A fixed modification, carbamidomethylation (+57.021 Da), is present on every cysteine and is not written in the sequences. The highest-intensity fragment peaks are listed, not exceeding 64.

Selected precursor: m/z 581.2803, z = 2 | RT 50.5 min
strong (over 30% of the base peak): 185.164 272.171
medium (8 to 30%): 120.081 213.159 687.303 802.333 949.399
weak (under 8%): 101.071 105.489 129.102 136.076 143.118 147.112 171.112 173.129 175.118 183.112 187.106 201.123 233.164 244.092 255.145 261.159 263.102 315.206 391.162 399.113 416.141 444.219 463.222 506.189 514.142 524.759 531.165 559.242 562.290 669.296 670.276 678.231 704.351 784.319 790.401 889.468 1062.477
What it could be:
1. VLFDQDGDPR, confident, 99%
Modified residues: none; Calculated monoisotopic mass: 1160.5462 Da; Mass error: -0.1 ppm; Explained intensity: 89%; Backbone bonds with an ion: 8 of 9; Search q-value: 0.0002; Source protein: non-specific serine/threonine protein kinase (AXG93_723s1140, A0A176VD17); Neutral mass: 1160.546 Da; Stretches of unproven order: G7-D8
Peak assignments:
* 101.07 = imm(Q)
* 120.08 = imm(F)
* 175.12 = y1
* 185.16 = a2
* 213.16 = b2
* 233.16 = int. LF-28
* 244.09 = int. DQ
* 255.15 = y2-17
* 261.16 = int. LF
* 263.10 = int. FD
* 272.17 = y2
* 391.16 = int. FDQ
* 416.14 = int. DQDG
* 444.22 = y4
* 506.19 = int. FDQD
* 559.24 = y5
* 669.30 = y6-18
* 670.28 = y6-17
* 687.30 = y6
* 784.32 = y7-18
* 802.33 = y7
* 949.40 = y8
* 1062.48 = y9

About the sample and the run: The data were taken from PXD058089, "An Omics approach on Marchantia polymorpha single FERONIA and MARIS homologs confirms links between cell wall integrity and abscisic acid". The sample was taken from Marchantia polymorpha. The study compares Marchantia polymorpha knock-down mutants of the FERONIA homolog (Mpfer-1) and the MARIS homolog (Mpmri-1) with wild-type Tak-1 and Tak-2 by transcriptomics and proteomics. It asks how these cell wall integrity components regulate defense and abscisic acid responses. Sample details: run type: fraction series; material: thallus with rhizoids; pooled conditions: Tak-1, Tak-2, Mpfer-1, Mpmri-1; extract: strong cation exchange fractionation; fraction: SCX fraction 6. The digest was prepared with trypsin. Run on Q Exactive Plus, fragmented with HCD.